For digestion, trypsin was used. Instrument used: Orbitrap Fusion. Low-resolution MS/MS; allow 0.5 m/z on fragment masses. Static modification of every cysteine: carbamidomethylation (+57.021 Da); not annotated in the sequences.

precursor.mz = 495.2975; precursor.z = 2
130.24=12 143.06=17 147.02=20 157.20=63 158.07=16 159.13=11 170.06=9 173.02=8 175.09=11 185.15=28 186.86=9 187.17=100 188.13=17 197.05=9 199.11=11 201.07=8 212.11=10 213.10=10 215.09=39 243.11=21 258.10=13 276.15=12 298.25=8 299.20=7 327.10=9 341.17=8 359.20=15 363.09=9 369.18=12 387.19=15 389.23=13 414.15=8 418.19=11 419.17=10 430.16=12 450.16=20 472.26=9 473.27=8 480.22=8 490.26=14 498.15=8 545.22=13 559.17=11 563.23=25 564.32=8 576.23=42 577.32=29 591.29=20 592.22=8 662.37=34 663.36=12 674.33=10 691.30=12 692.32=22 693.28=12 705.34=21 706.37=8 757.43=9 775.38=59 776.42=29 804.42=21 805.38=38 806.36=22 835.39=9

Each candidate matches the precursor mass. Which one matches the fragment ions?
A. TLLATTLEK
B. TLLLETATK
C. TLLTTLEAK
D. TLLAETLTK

TLLATTLEK (A).

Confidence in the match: 99%
Fragment ions: 147.02 = y1+, 187.17 = a2+, 197.05 = b2-H2O+, 215.09 = b2+, 258.10 = y2-H2O+, 276.15 = y2+, 389.23 = y3+, 472.26 = y4-H2O+ or a5+, 490.26 = y4+, 591.29 = y5+, 592.22 = y5+ isotope, 662.37 = y6+, 663.36 = y6+ isotope, 757.43 = y7-H2O+, 775.38 = y7+, 776.42 = y7+ isotope